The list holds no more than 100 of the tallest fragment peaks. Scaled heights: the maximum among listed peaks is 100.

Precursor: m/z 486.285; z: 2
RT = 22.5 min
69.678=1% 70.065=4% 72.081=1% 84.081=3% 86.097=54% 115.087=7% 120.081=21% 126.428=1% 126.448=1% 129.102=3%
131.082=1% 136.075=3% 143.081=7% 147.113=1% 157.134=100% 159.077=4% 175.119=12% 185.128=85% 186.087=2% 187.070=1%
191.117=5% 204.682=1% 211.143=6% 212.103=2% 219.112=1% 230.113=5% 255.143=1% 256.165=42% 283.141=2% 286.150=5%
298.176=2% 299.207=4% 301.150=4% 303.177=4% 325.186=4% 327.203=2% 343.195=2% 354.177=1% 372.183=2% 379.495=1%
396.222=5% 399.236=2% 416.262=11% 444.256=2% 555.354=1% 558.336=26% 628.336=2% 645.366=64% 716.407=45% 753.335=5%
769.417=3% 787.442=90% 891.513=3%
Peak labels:
- y1 +R, 175.12
- y2 +Q, 303.18
- y3 +L, 416.26
- y5 +AA, 558.34
- y6 +S, 645.37
- y7 +A, 716.41
- y8 +A, 787.44
- b2 +AL, 185.13
- b3 +A, 256.17
- b4 +A, 327.20
- y2-NH3, 286.15
- y3-NH3, 399.24
- y6-NH3, 628.34
- b5-H2O, 396.22
- a2, 157.13
- a4, 299.21
- int AA-CO, 115.09
- int AS-CO, 131.08
- int AA, 143.08
- int AS, 159.08
- int AAS-H2O, 212.10
- int AAS, 230.11
- int AASA, 301.15
- int LAAS, 343.20
- imm(L/I), 86.10
Sequence: ALAASAALQR - 0.99
PTMs: none; Molecular formula: C41H74N14O13; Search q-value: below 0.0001; From protein: Ubiquitin-like 1-activating enzyme E1A (spd1, A0A8S8ZGK6); Precursor neutral mass: 970.555 Da; Residues the ladder does not order: A1-L2

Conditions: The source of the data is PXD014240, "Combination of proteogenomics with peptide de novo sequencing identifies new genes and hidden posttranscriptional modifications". Species of origin: Sordaria macrospora. Experimental condition: strain: R19027 (wild type); genotype: wild type; genome: PRJNA391581; material: mycelium; time: 7 days; medium: BMM liquid medium; method: trypsin digestion, pH 8. Digestion: trypsin.